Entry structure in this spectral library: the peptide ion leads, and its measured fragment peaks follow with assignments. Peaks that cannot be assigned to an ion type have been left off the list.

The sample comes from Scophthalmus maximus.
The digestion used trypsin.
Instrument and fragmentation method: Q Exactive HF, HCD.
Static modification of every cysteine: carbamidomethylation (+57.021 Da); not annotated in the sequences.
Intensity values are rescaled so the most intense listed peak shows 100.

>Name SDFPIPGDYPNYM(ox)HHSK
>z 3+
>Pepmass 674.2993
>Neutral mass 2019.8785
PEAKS
{"mz": 110.071, "i": 22}[immonium H]  {"mz": 120.081, "i": 100}[immonium F]  {"mz": 129.102, "i": 10}[y1-H2O]
{"mz": 136.076, "i": 9}[immonium Y]  {"mz": 147.112, "i": 6}[y1]  {"mz": 175.071, "i": 6}[a2]
{"mz": 183.149, "i": 33}[internal PI-CO]  {"mz": 203.067, "i": 16}[b2]  {"mz": 211.144, "i": 12}[internal PI]
{"mz": 217.133, "i": 5}[internal FP-CO]  {"mz": 234.145, "i": 4}[y2]  {"mz": 245.129, "i": 9}[internal FP]
{"mz": 270.109, "i": 16}[internal PGD]  {"mz": 371.202, "i": 5}[y3]  {"mz": 433.172, "i": 11}[internal PGDY]
{"mz": 447.186, "i": 9}[b4]  {"mz": 515.232, "i": 5}[y8^2+]  {"mz": 596.763, "i": 11}[y9^2+]
{"mz": 637.286, "i": 7}[y5-H2O]  {"mz": 657.316, "i": 6}[b6]  {"mz": 682.787, "i": 5}[y11^2+]
{"mz": 699.316, "i": 26}[y12-CH4SO^2+]  {"mz": 722.312, "i": 10}[y12-H2O^2+]  {"mz": 722.803, "i": 12}[y12-NH3^2+]
{"mz": 731.314, "i": 100}[y12^2+]  {"mz": 787.859, "i": 9}[y13^2+]  {"mz": 965.463, "i": 8}[y8-CH4SO]
{"mz": 1029.457, "i": 18}[y8]  {"mz": 1192.519, "i": 5}[y9]  {"mz": 1461.625, "i": 10}[y12]
Match probability: 98%

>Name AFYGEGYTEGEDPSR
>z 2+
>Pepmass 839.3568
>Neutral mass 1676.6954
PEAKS
{"mz": 120.081, "i": 29}[immonium F]  {"mz": 136.076, "i": 96}[immonium Y]  {"mz": 175.119, "i": 9}[y1]
{"mz": 187.071, "i": 5}[internal GE]  {"mz": 191.118, "i": 60}[a2]  {"mz": 193.097, "i": 4}[internal YG-CO]
{"mz": 219.113, "i": 53}[b2]  {"mz": 221.092, "i": 18}[internal YG]  {"mz": 244.092, "i": 5}[internal GEG]
{"mz": 283.143, "i": 7}[internal FY-CO]  {"mz": 311.138, "i": 3}[internal FY]  {"mz": 322.140, "i": 5}[internal GYT]
{"mz": 350.135, "i": 20}[internal YGE]  {"mz": 359.204, "i": 100}[y3]  {"mz": 368.159, "i": 4}[internal FYG]
{"mz": 382.176, "i": 9}[b3]  {"mz": 407.156, "i": 11}[internal YGEG]  {"mz": 439.198, "i": 10}[b4]
{"mz": 474.231, "i": 17}[y4]  {"mz": 540.245, "i": 8}[a5]  {"mz": 550.226, "i": 3}[b5-H2O]
{"mz": 568.238, "i": 5}[b5]  {"mz": 597.268, "i": 4}[a6]  {"mz": 603.273, "i": 5}[y5]
{"mz": 607.249, "i": 4}[b6-H2O]  {"mz": 625.261, "i": 6}[b6]  {"mz": 639.769, "i": 4}[y12-H2O^2+]
{"mz": 648.770, "i": 4}[y12^2+]  {"mz": 660.294, "i": 48}[y6]  {"mz": 721.297, "i": 12}[y13-H2O^2+]
{"mz": 730.301, "i": 16}[y13^2+]  {"mz": 760.330, "i": 6}[a7]  {"mz": 770.316, "i": 4}[b7-H2O]
{"mz": 771.325, "i": 4}[y7-H2O]  {"mz": 788.324, "i": 3}[b7]  {"mz": 789.336, "i": 36}[y7]
{"mz": 830.352, "i": 5}[parent-H2O^2+]  {"mz": 872.370, "i": 4}[y8-H2O]  {"mz": 890.385, "i": 85}[y8]
{"mz": 1053.447, "i": 34}[y9]  {"mz": 1110.469, "i": 99}[y10]  {"mz": 1221.493, "i": 4}[y11-H2O]
{"mz": 1239.512, "i": 25}[y11]  {"mz": 1278.521, "i": 5}[y12-H2O]  {"mz": 1296.534, "i": 79}[y12]
{"mz": 1459.598, "i": 30}[y13]
Match probability: 99%

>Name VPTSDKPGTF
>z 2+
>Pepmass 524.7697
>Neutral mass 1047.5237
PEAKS
{"mz": 120.081, "i": 9}[immonium F]  {"mz": 131.082, "i": 9}[internal GT-CO]  {"mz": 159.076, "i": 7}[internal GT]
{"mz": 166.086, "i": 4}[y1]  {"mz": 169.134, "i": 15}[a2]  {"mz": 171.113, "i": 12}[internal PT-CO]
{"mz": 197.129, "i": 13}[b2]  {"mz": 199.108, "i": 16}[internal PT]  {"mz": 244.129, "i": 5}[internal DK]
{"mz": 421.207, "i": 10}[y4]  {"mz": 432.210, "i": 3}[internal TSDK]  {"mz": 466.229, "i": 9}[y9-H2O^2+]
{"mz": 475.235, "i": 100}[y9^2+]  {"mz": 529.261, "i": 6}[internal PTSDK]  {"mz": 549.301, "i": 3}[y5]
{"mz": 664.331, "i": 5}[y6]  {"mz": 733.358, "i": 4}[y7-H2O]  {"mz": 751.363, "i": 30}[y7]
{"mz": 852.410, "i": 46}[y8]  {"mz": 949.465, "i": 12}[y9]
Match probability: 99%

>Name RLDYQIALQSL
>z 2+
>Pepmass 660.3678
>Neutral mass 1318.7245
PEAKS
{"mz": 132.102, "i": 18}[y1]  {"mz": 136.076, "i": 16}[immonium Y]  {"mz": 157.132, "i": 9}[internal IA-CO]
{"mz": 185.128, "i": 11}[internal IA]  {"mz": 198.086, "i": 9}[internal QS-H2O]  {"mz": 201.122, "i": 12}[y2-H2O]
{"mz": 216.096, "i": 8}[internal QS]  {"mz": 219.135, "i": 36}[y2]  {"mz": 242.151, "i": 28}[internal QI]
{"mz": 313.185, "i": 7}[internal QIA]  {"mz": 329.180, "i": 25}[y3-H2O]  {"mz": 330.165, "i": 6}[y3-NH3]
{"mz": 338.674, "i": 12}[b5^2+]  {"mz": 347.192, "i": 14}[y3]  {"mz": 385.216, "i": 7}[b3]
{"mz": 395.216, "i": 25}[b6^2+]  {"mz": 430.735, "i": 34}[b7^2+]  {"mz": 676.340, "i": 46}[b5]
{"mz": 761.433, "i": 21}[a6]  {"mz": 789.427, "i": 54}[b6]  {"mz": 860.462, "i": 100}[b7]
{"mz": 945.554, "i": 19}[a8]  {"mz": 973.547, "i": 62}[b8]  {"mz": 1050.543, "i": 6}[y9]
{"mz": 1101.609, "i": 42}[b9]
Match probability: 99%